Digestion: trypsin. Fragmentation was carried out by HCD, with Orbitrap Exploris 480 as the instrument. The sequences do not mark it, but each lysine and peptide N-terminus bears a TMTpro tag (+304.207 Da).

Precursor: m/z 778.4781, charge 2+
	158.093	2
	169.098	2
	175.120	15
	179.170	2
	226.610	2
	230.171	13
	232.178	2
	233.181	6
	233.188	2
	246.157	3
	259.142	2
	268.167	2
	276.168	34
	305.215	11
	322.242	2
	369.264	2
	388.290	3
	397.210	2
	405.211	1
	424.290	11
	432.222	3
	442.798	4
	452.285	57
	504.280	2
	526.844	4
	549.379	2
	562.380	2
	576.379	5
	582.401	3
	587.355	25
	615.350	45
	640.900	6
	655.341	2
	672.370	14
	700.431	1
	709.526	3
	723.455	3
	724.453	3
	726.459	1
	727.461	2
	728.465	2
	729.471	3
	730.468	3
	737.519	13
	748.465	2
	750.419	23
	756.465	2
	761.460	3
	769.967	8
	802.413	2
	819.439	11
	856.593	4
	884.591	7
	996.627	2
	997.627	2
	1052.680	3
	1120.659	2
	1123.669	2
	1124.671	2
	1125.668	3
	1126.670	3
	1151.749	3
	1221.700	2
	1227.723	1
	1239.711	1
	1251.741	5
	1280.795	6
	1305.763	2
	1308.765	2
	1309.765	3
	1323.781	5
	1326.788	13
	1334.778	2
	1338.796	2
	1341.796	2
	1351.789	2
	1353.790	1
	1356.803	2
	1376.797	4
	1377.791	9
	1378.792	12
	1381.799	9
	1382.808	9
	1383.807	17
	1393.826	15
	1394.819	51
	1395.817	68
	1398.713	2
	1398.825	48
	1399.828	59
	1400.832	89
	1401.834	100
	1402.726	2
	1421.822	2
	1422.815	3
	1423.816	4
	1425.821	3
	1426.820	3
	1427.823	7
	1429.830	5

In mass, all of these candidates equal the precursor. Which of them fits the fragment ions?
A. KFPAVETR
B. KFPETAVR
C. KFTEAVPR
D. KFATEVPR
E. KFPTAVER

Final answer: A, KFPAVETR.

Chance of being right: 0.99
Explained peaks: 158.093 -> y1-NH3+; 175.120 -> y1+; 259.142 -> y2-NH3+; 276.168 -> y2+; 305.215 -> whole tag; 405.211 -> y3+; 504.280 -> y4+; 526.844 -> b4++; 576.379 -> b5++; 640.900 -> b6++; 655.341 -> y6-NH3+; 672.370 -> y6+; 709.526 -> a1+; 737.519 -> b1+; 769.967 -> precursor-NH3++; 802.413 -> y7-NH3+; 819.439 -> y7+; 856.593 -> a2+; 884.591 -> b2+; 1052.680 -> b4+; 1151.749 -> b5+; 1280.795 -> b6+